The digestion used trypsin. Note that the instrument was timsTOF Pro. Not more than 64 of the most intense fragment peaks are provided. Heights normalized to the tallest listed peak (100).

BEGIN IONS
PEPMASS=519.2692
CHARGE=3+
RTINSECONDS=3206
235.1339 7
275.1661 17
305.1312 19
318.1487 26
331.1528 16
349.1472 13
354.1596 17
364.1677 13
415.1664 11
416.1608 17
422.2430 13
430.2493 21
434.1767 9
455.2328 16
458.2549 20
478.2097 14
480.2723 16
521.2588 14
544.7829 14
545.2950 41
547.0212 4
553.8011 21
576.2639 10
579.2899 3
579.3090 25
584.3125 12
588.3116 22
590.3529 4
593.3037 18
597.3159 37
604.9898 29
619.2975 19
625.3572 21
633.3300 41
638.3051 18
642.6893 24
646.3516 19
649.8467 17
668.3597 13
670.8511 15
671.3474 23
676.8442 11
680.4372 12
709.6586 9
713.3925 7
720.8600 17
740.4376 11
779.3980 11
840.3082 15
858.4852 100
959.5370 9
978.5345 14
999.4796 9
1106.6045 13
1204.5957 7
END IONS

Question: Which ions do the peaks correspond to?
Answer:
275.17: y3 +GAK
422.24: y4 +F
633.33: y6 +PN
858.49: y8 +PK
959.54: y9 +T
480.27: y9^2
1106.60: y10 +F
553.80: y10^2
597.32: y11^2 +S
670.85: y12^2 +F
545.30: y10-NH3^2
588.31: y11-H2O^2
671.35: y12^2 13C

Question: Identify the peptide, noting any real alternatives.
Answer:
  TNFSFTPKPNFGAK [99%]

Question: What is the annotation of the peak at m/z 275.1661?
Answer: The peak at m/z 275.1661 is y3: the last 3 residues (GAK), charge 1+.

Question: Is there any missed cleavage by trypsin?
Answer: There are none.

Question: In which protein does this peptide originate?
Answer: Uncharacterized conserved protein YbbC, DUF1343 family (SAMN05444388_102378, A0A1M5J472), residues 297 to 310.